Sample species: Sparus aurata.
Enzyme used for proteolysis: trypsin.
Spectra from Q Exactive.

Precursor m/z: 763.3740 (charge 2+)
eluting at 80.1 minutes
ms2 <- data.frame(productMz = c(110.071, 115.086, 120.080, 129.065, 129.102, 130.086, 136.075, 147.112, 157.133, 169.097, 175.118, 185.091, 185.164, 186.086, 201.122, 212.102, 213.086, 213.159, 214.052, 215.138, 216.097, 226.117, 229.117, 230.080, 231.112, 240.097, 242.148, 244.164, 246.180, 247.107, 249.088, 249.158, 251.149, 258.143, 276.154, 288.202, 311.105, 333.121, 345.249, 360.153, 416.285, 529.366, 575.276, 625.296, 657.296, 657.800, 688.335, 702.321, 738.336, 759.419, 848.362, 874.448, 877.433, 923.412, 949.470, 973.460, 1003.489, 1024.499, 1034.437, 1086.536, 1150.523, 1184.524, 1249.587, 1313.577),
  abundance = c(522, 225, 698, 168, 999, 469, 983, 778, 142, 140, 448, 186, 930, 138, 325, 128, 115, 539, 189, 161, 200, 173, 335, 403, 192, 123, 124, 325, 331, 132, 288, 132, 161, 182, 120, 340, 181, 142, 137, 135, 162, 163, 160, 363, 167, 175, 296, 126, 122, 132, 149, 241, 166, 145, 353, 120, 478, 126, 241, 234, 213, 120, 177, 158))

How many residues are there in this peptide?
A total of 13 residues.

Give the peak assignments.
147.112 y(1) +K; 246.180 y(2) +V; 345.249 y(3) +V; 416.285 y(4) +A; 529.366 y(5) +I; 759.419 y(7) +DD; 874.448 y(8) +D; 1003.489 y(9) +E; 1150.523 y(10) +M[Oxidation]; 1313.577 y(11) +Y; 657.296 y(11)++; 213.159 b(2) +VL; 129.102 y(1)-H2O; 130.086 y(1)-NH3; 1249.587 y(11)-CH4SO; 625.296 y(11)-CH4SO++; 185.164 a(2); 136.075 imm Y; 657.800 y(11)++ 13C

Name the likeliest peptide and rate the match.
VLYM[Oxidation]EDDDIAVVK
Assignment confidence: very high